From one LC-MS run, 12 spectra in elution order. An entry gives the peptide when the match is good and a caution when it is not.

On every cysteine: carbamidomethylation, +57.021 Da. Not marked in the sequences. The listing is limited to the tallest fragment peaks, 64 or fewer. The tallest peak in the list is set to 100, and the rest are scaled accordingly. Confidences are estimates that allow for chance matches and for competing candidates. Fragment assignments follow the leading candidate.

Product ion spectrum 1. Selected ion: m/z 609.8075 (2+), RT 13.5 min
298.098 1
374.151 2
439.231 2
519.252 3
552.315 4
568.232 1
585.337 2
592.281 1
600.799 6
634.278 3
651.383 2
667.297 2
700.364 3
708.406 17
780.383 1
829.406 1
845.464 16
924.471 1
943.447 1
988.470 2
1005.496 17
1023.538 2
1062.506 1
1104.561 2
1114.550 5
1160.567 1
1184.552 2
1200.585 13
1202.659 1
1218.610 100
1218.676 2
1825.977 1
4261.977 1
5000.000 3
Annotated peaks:
y4: 519.252
y5 +D: 634.278
y9: 1062.506
b5: 585.337
b6 +D: 700.364
b7 +E: 829.406
b8 +N: 943.447
parent-H2O++: 600.799
parent: 1218.610
Interpretation: RLSIDDENTR
Estimated confidence: 90%
Alternative assignments: none
Intensity explained: 54%

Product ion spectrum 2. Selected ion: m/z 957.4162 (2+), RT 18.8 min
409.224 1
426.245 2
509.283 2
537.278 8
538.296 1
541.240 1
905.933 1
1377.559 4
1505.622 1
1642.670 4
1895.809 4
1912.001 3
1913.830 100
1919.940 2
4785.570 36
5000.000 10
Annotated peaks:
y4: 541.240
y12: 1377.559
y13 +Q: 1505.622
y14 +H: 1642.670
b4: 409.224
b5 +Q: 537.278
a5: 509.283
parent: 1913.830
Interpretation: GTIHQPGSSYCQGCAYK
Estimated confidence: 90%
Alternative assignments: none
Intensity explained: 67%

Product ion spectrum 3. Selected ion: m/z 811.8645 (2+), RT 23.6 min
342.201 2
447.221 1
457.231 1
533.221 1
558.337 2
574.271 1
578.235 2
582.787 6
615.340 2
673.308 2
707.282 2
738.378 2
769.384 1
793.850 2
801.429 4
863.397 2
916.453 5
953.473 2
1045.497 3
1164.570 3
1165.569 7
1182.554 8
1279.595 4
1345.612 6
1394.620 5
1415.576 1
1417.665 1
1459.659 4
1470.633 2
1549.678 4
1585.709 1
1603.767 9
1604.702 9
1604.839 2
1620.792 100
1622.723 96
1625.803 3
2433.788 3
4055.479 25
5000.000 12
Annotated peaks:
y5: 558.337
y7 +NE: 801.429
y8 +D: 916.453
y9 +E: 1045.497
y10 +H: 1182.554
y11 +Y: 1345.612
y11++: 673.308
y12 +N: 1459.659
b4: 578.235
b5 +E: 707.282
parent: 1622.723
Interpretation: YNYHEDNEGLVNR
Estimated confidence: 90%
Alternative assignments: none
Intensity explained: 39%
Likely also present: LLDDPNTNKYDQGK (2+, m/z 810.90): b3 342.201, y4 447.221, b4 457.231, y6 738.378, y8 953.473, y10 1164.570, y11 1279.595, y12 1394.620, b12 1417.665

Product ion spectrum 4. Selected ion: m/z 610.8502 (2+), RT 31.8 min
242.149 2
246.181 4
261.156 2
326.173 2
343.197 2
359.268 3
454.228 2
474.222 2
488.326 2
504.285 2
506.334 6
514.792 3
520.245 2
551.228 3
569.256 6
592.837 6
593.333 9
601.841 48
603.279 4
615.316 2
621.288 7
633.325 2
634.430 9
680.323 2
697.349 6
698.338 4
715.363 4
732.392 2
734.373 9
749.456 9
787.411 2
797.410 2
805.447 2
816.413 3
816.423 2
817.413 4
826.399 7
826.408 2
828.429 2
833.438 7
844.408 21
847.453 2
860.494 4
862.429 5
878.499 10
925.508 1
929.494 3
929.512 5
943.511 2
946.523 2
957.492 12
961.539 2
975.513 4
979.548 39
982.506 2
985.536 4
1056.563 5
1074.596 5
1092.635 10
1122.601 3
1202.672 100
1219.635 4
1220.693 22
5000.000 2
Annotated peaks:
y2 +VK: 246.181
y3 +I: 359.268
y4 +F: 506.334
y5 +K: 634.430
y6 +D: 749.456
y7 +E: 878.499
y8 +T: 979.548
y9 +L: 1092.635
b2 +QL: 242.149
b3 +T: 343.197
b6 +EDK: 715.363
b7 +F: 862.429
b8 +I: 975.513
b9 +V: 1074.596
y4-H2O: 488.326
y7-H2O: 860.494
y8-H2O: 961.539
b3-NH3: 326.173
b4-H2O: 454.228
b5-H2O: 569.256
b6-H2O: 697.349
b6-NH3: 698.338
b8-H2O: 957.492
b9-H2O: 1056.563
parent-H2O++: 601.841
parent: 1220.693
internal TEDK: 474.222
internal DKFI: 504.285
Interpretation: QLTEDKFIVK
Estimated confidence: 99%
Alternative assignments: none
Intensity explained: 49%

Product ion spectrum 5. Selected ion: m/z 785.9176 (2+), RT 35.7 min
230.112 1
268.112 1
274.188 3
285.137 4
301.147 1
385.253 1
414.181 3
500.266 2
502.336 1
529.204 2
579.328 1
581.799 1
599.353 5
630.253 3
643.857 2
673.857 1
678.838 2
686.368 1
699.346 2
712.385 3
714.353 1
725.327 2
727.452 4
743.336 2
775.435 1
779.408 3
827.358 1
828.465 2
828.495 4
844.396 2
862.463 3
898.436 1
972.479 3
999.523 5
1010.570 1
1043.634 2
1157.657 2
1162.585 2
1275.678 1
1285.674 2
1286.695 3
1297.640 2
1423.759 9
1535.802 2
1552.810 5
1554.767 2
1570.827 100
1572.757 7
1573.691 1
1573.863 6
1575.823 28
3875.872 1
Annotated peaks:
y2 +VR: 274.188
y5 +PLD: 599.353
y6 +K: 727.452
y7 +T: 828.495
y10 +DTL: 1157.657
y10++: 579.328
y11 +E: 1286.695
y11++: 643.857
y12 +H: 1423.759
y12++: 712.385
b2 +FH: 285.137
b3 +E: 414.181
b4 +D: 529.204
b5 +T: 630.253
b6 +L: 743.336
b7 +T: 844.396
b8 +K: 972.479
b11 +PLD: 1297.640
b6-H2O: 725.327
parent: 1570.827
Interpretation: FHEDTLTKPLDVR
Estimated confidence: 99%
Alternative assignments: none
Intensity explained: 63%

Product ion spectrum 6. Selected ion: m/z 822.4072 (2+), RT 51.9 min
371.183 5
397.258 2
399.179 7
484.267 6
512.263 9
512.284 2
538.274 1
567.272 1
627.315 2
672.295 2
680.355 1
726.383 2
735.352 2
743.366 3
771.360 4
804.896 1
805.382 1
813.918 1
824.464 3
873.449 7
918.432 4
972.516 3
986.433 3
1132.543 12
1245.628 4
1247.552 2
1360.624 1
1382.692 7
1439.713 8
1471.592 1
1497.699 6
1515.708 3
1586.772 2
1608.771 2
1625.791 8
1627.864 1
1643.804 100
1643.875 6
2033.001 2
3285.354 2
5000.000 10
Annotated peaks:
y3 +LHK: 397.258
y4 +D: 512.284
y5 +D: 627.315
y6 +V: 726.383
y7 +F: 873.449
y8 +V: 972.516
y10 +IC: 1245.628
y11 +H: 1382.692
y12 +G: 1439.713
y13 +F: 1586.772
b4: 399.179
b5 +I: 512.263
b6 +C: 672.295
b7 +V: 771.360
b8 +F: 918.432
b11 +VDD: 1247.552
b12 +L: 1360.624
b13 +H: 1497.699
a4: 371.183
a5: 484.267
a7: 743.366
parent: 1643.804
Interpretation: GFGHICVFVDDLHK
Estimated confidence: 99%
Alternative assignments: none
Intensity explained: 75%

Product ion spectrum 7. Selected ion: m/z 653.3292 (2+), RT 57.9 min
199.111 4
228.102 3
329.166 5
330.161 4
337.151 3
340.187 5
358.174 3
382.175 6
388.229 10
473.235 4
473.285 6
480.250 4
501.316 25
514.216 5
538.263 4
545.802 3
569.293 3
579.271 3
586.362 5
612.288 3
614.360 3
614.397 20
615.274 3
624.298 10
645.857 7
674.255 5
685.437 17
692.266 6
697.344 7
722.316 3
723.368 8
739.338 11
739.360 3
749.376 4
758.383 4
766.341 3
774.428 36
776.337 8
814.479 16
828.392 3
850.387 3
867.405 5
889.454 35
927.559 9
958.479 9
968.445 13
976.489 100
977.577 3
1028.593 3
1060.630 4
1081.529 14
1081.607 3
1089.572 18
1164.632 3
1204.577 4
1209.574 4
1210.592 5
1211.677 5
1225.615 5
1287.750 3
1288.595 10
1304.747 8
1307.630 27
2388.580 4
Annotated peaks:
y3 +NVR: 388.229
y4 +L: 501.316
y5 +L: 614.397
y6 +C: 774.428
y7 +D: 889.454
y8 +S: 976.489
y9 +I: 1089.572
b3 +TDI: 330.161
y8-H2O: 958.479
b5-H2O: 514.216
Interpretation: TDISDCLLNVR
Estimated confidence: 99%
Alternative assignments: none
Intensity explained: 45%

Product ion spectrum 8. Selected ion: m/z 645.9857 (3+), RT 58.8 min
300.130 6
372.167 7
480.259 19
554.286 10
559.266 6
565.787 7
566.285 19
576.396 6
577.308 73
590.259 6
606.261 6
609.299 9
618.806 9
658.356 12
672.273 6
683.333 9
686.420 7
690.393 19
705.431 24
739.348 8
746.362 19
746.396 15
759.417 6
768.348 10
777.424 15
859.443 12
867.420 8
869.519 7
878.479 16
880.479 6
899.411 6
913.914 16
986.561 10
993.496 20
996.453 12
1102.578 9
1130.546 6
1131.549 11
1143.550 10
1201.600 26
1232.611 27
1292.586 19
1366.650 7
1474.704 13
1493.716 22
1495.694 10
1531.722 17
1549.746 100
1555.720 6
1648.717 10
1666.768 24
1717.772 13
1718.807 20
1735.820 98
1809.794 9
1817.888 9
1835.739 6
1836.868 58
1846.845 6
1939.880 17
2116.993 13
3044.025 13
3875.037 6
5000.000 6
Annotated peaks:
y4: 480.259
y5 +P: 577.308
y6 +L: 690.393
y7 +S: 777.424
y8 +T: 878.479
y9 +D: 993.496
y10 +H: 1130.546
y10++: 565.787
y11 +A: 1201.600
y14 +GQY: 1549.746
y15 +W: 1735.820
y16 +T: 1836.868
y7-H2O: 759.417
y13-H2O: 1474.704
y14-H2O: 1531.722
y15-NH3: 1718.807
internal WGQ: 372.167
Interpretation: VTWGQYAHDTSLPSFAR
Estimated confidence: 99%
Alternative assignments: none
Intensity explained: 50%

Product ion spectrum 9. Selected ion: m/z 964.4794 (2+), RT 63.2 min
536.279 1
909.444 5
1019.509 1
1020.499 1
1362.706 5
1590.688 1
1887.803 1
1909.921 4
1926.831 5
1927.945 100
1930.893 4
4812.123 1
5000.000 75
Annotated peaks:
y5: 536.279
y8 +PEF: 909.444
y12: 1362.706
b9: 1019.509
parent: 1927.945
Interpretation: SYLSDPIKDPEFFGNAK
Estimated confidence: 60%
Alternative assignments: none

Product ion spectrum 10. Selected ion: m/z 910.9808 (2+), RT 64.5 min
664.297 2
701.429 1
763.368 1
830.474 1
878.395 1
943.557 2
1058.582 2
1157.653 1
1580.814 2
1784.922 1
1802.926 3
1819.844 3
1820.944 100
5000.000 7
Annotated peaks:
y6: 701.429
y7 +E: 830.474
y8 +L: 943.557
y9 +D: 1058.582
y10 +V: 1157.653
b6: 664.297
b7 +V: 763.368
b8 +D: 878.395
parent: 1820.944
Interpretation: KMSTTDVDLESVLQVR
Estimated confidence: 90%
Alternative assignments: none
Intensity explained: 88%

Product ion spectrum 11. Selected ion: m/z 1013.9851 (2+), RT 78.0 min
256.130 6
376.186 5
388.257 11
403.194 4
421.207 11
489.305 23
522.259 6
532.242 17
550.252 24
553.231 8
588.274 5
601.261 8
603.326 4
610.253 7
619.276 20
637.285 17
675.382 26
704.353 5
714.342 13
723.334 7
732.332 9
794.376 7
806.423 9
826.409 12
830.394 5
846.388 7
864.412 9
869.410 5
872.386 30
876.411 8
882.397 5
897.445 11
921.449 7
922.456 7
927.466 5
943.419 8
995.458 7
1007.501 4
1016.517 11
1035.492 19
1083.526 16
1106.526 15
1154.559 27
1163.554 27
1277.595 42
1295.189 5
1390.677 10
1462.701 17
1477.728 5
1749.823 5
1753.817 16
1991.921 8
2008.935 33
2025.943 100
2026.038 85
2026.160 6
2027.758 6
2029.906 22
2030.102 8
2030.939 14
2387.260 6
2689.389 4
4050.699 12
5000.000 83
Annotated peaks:
y3 +QLK: 388.257
y4 +T: 489.305
y5 +W: 675.382
y6 +M: 806.423
y12: 1390.677
y13 +S: 1477.728
y15 +FE: 1753.817
b4: 421.207
b5 +E: 550.252
b6 +S: 637.285
b3-H2O: 256.130
b4-H2O: 403.194
b5-H2O: 532.242
b6-H2O: 619.276
a5: 522.259
internal VFE: 376.186
Interpretation: SSVFESVEGANNMWTQLK
Estimated confidence: 90%
Alternative assignments: none
Intensity explained: 21%

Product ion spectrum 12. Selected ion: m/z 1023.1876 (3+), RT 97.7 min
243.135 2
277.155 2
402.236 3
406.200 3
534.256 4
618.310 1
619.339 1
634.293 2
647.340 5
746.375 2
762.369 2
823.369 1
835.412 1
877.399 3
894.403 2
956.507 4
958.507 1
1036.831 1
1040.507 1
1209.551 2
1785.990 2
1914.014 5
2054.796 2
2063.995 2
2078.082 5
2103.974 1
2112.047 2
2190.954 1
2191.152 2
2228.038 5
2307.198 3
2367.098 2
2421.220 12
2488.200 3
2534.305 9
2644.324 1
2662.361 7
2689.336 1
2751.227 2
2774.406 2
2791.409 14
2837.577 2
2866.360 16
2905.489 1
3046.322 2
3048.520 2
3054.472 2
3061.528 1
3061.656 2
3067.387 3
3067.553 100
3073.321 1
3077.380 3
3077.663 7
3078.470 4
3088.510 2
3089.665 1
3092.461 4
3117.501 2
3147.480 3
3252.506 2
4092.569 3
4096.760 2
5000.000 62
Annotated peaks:
y6: 746.375
y8 +PL: 956.507
y15: 1785.990
y17 +YE: 2078.082
y18 +L: 2191.152
y20 +DD: 2421.220
y21 +I: 2534.305
y22 +Q: 2662.361
y23 +E: 2791.409
b2 +YI: 277.155
b3 +E: 406.200
b4 +Q: 534.256
b5 +I: 647.340
b6 +D: 762.369
b7 +D: 877.399
b17: 2112.047
parent: 3067.553
Interpretation: YIEQIDDLYEDFNVIKLPLLDDEVR
Estimated confidence: 90%
Alternative assignments: none
Intensity explained: 50%

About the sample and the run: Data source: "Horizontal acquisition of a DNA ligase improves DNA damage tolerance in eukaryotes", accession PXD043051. The sample material stems from Adineta vaga. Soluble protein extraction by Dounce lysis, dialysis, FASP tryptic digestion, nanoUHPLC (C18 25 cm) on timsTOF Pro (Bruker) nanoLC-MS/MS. Proteolysis: trypsin. The experiment used timsTOF Pro as its mass spectrometer.